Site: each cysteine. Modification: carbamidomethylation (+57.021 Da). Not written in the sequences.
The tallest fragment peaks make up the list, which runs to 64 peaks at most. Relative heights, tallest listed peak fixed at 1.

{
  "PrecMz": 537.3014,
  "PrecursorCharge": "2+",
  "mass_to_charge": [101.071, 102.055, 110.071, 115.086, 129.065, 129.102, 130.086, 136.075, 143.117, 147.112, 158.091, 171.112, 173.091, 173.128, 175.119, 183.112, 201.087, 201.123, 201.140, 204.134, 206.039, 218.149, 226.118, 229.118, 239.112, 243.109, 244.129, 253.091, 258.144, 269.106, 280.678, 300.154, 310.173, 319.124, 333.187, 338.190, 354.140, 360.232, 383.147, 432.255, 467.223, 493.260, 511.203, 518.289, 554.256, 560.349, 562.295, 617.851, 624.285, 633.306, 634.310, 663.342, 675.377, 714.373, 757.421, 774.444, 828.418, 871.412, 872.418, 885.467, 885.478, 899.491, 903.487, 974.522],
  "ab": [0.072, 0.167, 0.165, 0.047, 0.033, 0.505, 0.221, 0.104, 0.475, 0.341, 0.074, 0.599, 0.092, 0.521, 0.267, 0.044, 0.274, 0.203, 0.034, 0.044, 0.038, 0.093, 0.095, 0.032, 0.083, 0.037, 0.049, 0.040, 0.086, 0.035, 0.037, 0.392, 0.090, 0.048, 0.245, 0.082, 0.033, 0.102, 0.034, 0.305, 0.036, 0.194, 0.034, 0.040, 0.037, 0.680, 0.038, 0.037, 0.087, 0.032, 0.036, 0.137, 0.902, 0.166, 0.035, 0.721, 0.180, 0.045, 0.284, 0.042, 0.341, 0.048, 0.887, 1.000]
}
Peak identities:
175.12  y1 +R
333.19  y3 +TG
432.26  y4 +V
560.35  y5 +K
280.68  y5 2+
675.38  y6 +D
338.19  y6 2+
774.44  y7 +V
903.49  y8 +E
974.52  y9 +A
171.11  b2 +VA
300.15  b3 +E
158.09  y1-NH3
757.42  y7-NH3
885.48  y8-H2O
143.12  a2
173.09  int. AE-CO
173.13  int. VT-CO
183.11  int. VT-H2O
201.09  int. AE
201.12  int. VT
229.12  int. EV
244.13  int. DK
258.14  int. VTG
102.06  imm(E)
Plausible peptides:
#1 VAEVDKVTGR	99%
Mods: none; Molecular formula: C45H80N14O16; Share of listed intensity explained: 69%; Bond coverage: 8 of 9; From protein: Small ribosomal subunit protein eS21 (RPS21, P63220); Location: 36-45; Species: Homo sapiens; Neutral mass: 1072.588 Da; Peptide ends: one end was not made by the enzyme

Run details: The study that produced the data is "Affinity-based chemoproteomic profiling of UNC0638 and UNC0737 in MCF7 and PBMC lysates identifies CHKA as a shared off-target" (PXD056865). Taxonomy: Homo sapiens. Recorded for this sample: strain: peripheral blood mononuclear cells; material: whole cell lysate; extract: affinity pull-down on immobilised UNC0965 (biotinylated UNC0638). Proteolytic enzyme: trypsin. Instrument of acquisition: Q Exactive. Charge deconvolution was applied to those fragments whose charge was readable.